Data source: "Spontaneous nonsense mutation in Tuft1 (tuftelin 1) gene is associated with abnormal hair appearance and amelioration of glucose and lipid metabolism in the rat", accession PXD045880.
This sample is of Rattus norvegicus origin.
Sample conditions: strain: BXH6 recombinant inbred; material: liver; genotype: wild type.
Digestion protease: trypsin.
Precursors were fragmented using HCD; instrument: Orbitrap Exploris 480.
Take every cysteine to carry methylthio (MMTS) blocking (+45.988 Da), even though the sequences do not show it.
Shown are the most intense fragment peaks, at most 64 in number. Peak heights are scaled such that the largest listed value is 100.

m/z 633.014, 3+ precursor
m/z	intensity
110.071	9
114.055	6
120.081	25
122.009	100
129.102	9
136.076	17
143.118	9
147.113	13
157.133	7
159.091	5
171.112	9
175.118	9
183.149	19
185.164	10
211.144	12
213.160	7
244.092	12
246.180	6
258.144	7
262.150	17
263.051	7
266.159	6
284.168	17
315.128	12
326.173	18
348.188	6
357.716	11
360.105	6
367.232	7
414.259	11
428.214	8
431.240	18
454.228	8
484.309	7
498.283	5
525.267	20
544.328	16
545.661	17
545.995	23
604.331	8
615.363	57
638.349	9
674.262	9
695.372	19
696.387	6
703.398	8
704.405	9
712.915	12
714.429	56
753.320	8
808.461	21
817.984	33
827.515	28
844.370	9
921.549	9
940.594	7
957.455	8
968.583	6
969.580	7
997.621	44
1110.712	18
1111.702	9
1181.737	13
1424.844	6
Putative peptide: (ac)-ACPLDQAIGLLVAIFHK (confidence 0.90)
Chemical formula: C87H141N21O22S2; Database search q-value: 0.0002; Order taken from the database: D5-Q6
Fragment assignments: immonium H = 110.071; b1 = 114.055; immonium F = 120.081; y1-H2O = 129.102; internal IG-CO = 143.118; y1 = 147.113; internal IG = 171.112; internal PL-CO = 183.149; internal LV-CO = 185.164; internal PL = 211.144; internal LV = 213.160; internal DQ = 244.092; b2 = 263.051; y2-H2O = 266.159; y2 = 284.168; internal DQA = 315.128; internal PLD = 326.173; y6++ = 357.716; b3 = 360.105; y7++ = 414.259; internal LDQA = 428.214; y3 = 431.240; internal PLDQ = 454.228; internal PLDQA = 525.267; y4 = 544.328; y15+++ = 545.661; y15+++ iso1 = 545.995; y5 = 615.363; internal PLDQAI = 638.349; y13-NH3++ = 704.405; y13++ = 712.915; y6 = 714.429; y15++ = 817.984; y7 = 827.515; y8 = 940.594; y9 = 997.621; y10 = 1110.712; y11 = 1181.737; y13 = 1424.844